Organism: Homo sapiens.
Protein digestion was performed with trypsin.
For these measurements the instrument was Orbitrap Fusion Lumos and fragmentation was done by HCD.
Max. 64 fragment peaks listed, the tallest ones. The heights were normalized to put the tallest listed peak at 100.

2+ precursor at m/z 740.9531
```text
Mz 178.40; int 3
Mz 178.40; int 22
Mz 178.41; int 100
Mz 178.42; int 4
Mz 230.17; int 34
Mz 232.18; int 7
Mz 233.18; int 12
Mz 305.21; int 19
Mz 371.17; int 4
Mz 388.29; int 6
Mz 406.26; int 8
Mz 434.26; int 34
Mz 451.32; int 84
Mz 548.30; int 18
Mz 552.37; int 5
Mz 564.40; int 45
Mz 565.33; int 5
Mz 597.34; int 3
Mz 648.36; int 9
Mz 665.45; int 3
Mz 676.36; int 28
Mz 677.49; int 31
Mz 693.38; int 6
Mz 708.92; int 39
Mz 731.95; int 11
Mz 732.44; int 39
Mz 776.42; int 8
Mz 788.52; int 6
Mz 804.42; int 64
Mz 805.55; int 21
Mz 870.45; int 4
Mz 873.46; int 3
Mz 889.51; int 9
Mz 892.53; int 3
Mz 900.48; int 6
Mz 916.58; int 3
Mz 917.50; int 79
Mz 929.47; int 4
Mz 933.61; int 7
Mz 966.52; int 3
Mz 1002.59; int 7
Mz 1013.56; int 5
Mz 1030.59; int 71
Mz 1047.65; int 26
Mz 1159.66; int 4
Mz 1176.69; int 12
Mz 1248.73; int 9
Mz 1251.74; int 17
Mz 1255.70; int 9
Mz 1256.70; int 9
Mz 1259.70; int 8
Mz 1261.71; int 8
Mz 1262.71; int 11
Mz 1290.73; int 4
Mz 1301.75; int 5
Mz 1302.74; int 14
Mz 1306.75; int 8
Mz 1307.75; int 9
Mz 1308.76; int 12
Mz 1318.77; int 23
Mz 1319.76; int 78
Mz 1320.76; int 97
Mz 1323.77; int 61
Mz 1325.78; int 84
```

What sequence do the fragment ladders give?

Since the precursor at m/z 740.9531 has charge 2+, its neutral mass is 1479.892 Da.

y ions, from the C-terminus, starting at water plus a proton (19.018):
y1 451.32: +432.30 = K(+304.21)
y2 564.40: +113.08 = L/I
y3 677.49: +113.09 = L/I
y4 805.55: +128.06 = Q
y5 933.61: +128.06 = Q
y6 1047.65: +114.04 = N
Subtract the last y ion from the whole peptide (MH+): 433.25 = E with the terminal +304.21

Series: b; read from: N-terminus; start: a proton (1.007):
b1 434.26: +433.25 = E with the terminal +304.21
b2 548.30: +114.04 = N
b3 676.36: +128.06 = Q
b4 804.42: +128.06 = Q
b5 917.50: +113.08 = L/I
b6 1030.59: +113.09 = L/I
Taking water and the last b ion from MH+ leaves 432.30 = K(+304.21)

It matches [+304.2071]-ENQQLIK[+304.2071], which is 1479.891 Da by calculation. These steps cannot tell L from I.

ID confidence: firm
Fragment annotation: 305.21 is cleaved tag, 371.17 is int. NQQ, 406.26 is a1, 434.26 is b1, 451.32 is y1, 548.30 is b2, 564.40 is y2, 648.36 is a3, 676.36 is b3, 677.49 is y3, 731.95 is precursor-H2O^2, 732.44 is precursor-NH3^2, 776.42 is a4, 788.52 is y4-NH3, 804.42 is b4, 805.55 is y4, 889.51 is a5, 900.48 is b5-NH3, 916.58 is y5-NH3, 917.50 is b5, 933.61 is y5, 1002.59 is a6, 1013.56 is b6-NH3, 1030.59 is b6, 1047.65 is y6